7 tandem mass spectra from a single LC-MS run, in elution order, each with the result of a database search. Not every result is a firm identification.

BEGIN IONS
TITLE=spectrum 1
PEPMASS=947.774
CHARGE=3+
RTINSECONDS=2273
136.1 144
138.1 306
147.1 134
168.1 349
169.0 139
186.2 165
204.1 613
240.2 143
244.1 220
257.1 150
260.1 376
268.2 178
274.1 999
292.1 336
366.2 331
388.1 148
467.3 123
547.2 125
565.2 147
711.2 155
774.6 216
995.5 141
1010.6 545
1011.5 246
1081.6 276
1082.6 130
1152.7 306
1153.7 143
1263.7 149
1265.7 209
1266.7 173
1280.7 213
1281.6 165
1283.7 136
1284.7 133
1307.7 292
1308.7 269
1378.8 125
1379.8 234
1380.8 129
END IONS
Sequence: no peptide assigned
Observed mass: 2840.300 Da

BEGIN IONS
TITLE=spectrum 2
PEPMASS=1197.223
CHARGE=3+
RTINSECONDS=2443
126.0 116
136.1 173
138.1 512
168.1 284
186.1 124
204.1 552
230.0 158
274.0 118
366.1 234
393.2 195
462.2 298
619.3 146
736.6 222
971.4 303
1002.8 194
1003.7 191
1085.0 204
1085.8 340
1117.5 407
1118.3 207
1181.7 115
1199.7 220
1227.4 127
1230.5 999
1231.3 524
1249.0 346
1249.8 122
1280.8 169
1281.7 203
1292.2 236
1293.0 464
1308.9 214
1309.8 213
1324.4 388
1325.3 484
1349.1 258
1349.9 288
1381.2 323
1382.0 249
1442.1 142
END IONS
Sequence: NDYSYWLSTPEPMPM(ox)SMAPISGDN(deam)IRPFISR
Confidence in the match: 0.25
Competing matches: NDYSYWLSTPEPMPMSM(ox)APISGDN(deam)IRPFISR - 0.20; NDYSYWLSTPEPM(ox)PMSMAPISGDN(deam)IRPFISR - 0.20; NDYSYWLSTPEP(ox)MPMSMAPISGDN(deam)IRPFISR - 0.10
The fragments leave the site open.
Observed mass: 3588.647 Da
Fragment assignments, assuming the first: 1230.5 [y22^2], 1117.5 [y20^2], 1324.4 [y24^2], 1381.2 [y25^2], 462.2 [b4-18], 393.2 [b3], 136.1 [immonium Y], 230.0 [b2], 619.3 [y5], 1227.4 [b10]

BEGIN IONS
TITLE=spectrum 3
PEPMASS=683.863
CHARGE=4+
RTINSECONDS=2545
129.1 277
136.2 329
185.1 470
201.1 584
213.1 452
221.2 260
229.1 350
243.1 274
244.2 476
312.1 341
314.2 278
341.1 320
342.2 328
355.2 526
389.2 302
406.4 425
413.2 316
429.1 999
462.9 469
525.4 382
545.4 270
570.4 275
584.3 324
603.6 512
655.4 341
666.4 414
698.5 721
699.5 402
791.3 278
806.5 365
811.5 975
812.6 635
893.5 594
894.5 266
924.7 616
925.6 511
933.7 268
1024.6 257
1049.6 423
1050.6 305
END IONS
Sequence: RAELVEIIVETEAQTGVSGFNVAGGGK via the M+1 peak
Confidence in the match: 0.90
Theoretical neutral mass: 2730.4188 Da | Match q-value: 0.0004 | Observed mass: 2731.423 Da (M+1 peak)
Fragment assignments: 811.5 [b7], 698.5 [b6], 812.6 [b7 13C], 924.7 [b8], 893.5 [y10], 462.9 [b8^2], 406.4 [b7^2], 1049.6 [y12], 699.5 [b6 13C], 525.4 [y12^2], 806.5 [y9], 1050.6 [y12 13C], 389.2 [y5], 791.3 [b14^2], 129.1 [a1 or y1-18], 243.1 [y3-18], 894.5 [y10 13C]

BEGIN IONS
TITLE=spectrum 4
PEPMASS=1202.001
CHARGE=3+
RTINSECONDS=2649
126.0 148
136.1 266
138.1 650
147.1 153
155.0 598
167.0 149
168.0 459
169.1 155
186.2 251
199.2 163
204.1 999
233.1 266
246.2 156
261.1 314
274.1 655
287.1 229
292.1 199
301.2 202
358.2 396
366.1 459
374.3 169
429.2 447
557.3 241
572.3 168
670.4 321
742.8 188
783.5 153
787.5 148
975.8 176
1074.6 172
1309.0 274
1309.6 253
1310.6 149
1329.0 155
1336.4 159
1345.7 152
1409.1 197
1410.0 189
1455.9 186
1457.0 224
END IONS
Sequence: no peptide assigned
Observed mass: 3602.981 Da

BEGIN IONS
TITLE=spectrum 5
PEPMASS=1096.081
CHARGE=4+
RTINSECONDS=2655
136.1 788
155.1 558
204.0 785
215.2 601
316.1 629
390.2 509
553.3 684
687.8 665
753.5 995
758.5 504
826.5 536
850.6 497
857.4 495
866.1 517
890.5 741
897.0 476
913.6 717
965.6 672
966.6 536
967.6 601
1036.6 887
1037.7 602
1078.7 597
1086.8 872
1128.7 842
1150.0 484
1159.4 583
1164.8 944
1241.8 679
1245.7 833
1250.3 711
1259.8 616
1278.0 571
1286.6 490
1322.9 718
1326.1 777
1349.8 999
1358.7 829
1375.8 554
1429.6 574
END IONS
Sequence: LAELNSYVPVTAYTGPLVEDFLSSFQVVVLTNSPLEAQLR via the M+1 peak
Confidence in the match: 0.50
Observed mass: 4380.295 Da (M+1 peak)
Fragment assignments: 1128.7 [y10], 136.1 [immonium Y], 890.5 [b8], 913.6 [y8], 1241.8 [y11], 826.5 [y7]

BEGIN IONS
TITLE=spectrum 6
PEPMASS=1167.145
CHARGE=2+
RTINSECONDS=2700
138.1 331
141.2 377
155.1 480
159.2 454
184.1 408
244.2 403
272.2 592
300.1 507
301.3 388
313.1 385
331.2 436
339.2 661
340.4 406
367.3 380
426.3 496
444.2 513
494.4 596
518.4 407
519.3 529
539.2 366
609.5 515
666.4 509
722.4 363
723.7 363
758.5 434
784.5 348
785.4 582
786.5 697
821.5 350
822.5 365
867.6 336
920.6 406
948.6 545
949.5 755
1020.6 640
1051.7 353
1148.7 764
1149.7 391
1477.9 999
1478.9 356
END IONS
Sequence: IWGSLGQITDLLDVVLDSFIK via the M+1 peak
Confidence in the match: 0.90
Theoretical neutral mass: 2331.2726 Da | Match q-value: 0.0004 | Observed mass: 2332.275 Da (M+1 peak)
Fragment assignments: 1477.9 [y13], 1148.7 [y10], 339.2 [b3-18], 494.4 [y4], 272.2 [a2], 609.5 [y5], 444.2 [b4], 300.1 [b2], 426.3 [b4-18], 159.2 [immonium W], 920.6 [y8], 1149.7 [y10 13C], 722.4 [y6], 1478.9 [y13 13C], 821.5 [y7]

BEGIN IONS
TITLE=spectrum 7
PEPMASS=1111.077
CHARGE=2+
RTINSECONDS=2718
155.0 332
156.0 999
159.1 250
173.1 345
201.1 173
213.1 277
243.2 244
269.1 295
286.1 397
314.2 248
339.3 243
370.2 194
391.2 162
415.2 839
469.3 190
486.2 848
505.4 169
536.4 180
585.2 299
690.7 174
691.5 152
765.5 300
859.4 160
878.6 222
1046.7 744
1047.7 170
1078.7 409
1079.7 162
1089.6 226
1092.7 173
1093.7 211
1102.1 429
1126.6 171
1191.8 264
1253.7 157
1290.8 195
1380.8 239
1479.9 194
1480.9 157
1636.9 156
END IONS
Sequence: (carb)-ELEAVCQDVLSLLDNYLIK
Confidence in the match: 0.90
Theoretical neutral mass: 2220.1348 Da | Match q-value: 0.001 | Observed mass: 2220.139 Da
Fragment assignments: 486.2 [b4], 415.2 [b3], 1102.1 [precursor-18^2], 1078.7 [y9], 286.1 [b2], 173.1 [b1], 765.5 [y6], 585.2 [b5], 1191.8 [y10], 243.2 [y2-17], 878.6 [y7], 1290.8 [y11], 536.4 [y4], 1126.6 [b10-17], 1079.7 [y9 13C], 1636.9 [y14]

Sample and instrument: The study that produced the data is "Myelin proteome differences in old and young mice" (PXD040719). Taxon: Mus musculus. Sample details: strain: C57BL/6J; material: sciatic nerve myelin fraction (pooled nerves); extract: myelin isolated by sucrose gradient ultracentrifugation. Digestion: trypsin. Instrument = Orbitrap Fusion Lumos; fragmentation = HCD. MS2 resolution: low (0.5 m/z tolerance).